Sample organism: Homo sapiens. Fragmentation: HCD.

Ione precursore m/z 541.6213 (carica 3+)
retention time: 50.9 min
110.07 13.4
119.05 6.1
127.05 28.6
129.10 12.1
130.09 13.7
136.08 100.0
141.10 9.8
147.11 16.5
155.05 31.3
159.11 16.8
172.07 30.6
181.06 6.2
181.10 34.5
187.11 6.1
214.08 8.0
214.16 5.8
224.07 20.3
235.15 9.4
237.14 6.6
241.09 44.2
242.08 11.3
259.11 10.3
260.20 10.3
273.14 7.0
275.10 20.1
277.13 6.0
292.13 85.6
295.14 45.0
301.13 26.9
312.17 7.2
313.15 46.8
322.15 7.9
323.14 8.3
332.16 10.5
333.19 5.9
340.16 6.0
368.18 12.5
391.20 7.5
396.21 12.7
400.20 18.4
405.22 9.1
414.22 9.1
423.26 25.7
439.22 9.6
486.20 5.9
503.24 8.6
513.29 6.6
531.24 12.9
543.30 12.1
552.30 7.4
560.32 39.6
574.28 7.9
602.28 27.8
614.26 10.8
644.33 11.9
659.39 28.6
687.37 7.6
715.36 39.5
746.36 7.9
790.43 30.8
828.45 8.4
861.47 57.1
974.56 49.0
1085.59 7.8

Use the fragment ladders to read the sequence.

The precursor is at m/z 541.6213, its charge is 3+, and its neutral mass is 1621.842 Da.

y ions, from the C-terminus, starting at water plus a proton (19.018):
y1 147.11: +128.09 = K
y2 260.20: +113.09 = L/I
y3 423.26: +163.06 = Y
y4 560.32: +137.06 = H
y5 659.39: +99.07 = V
y6 790.43: +131.04 = M
y7 861.47: +71.04 = A
y8 974.56: +113.09 = L/I
MH+ minus the last y ion: 648.29 = an unread stretch

Series: b; read from: N-terminus; start: a proton (1.007):
b2 172.07: +171.06 = a gap (could be G + N, in either order)
b3 259.11: +87.04 = S

From b 259.11, y 974.56 and the neutral mass: 390.19 = an unread stretch

Sequence with mass gaps: <171.06>S<390.19>LAMVHYLK. Any L could be I.

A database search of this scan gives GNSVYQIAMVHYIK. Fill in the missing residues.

GN weighs 171.064, for the gap of 171.06.
VYQ weighs 390.190, for the gap of 390.19.
Its calculated mass is 1621.829 Da, and the precursor gives 1621.842.

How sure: firm
Ion assignments:
y1	147.11
y2	260.20
y3	423.26
y4	560.32
y5	659.39
y6	790.43
y7	861.47
y8	974.56
b2	172.07
b3	259.11
y1-H2O	129.10
y1-NH3	130.09
y9-NH3	1085.59
b2-NH3	155.05
b3-H2O	241.09
b3-NH3	242.08
b4-H2O	340.16
SV-CO internal	159.11
SV internal	187.11
VH internal	237.14
HY-CO internal	273.14
YQ internal	292.13
HY internal	301.13
MVH internal	368.18
VYQ internal	391.20
VHY internal	400.20
YQI internal	405.22
HYI internal	414.22
AMVH internal	439.22
VHYI internal	513.29
MVHY internal	531.24
Imm-H	110.07
Imm-Y	136.08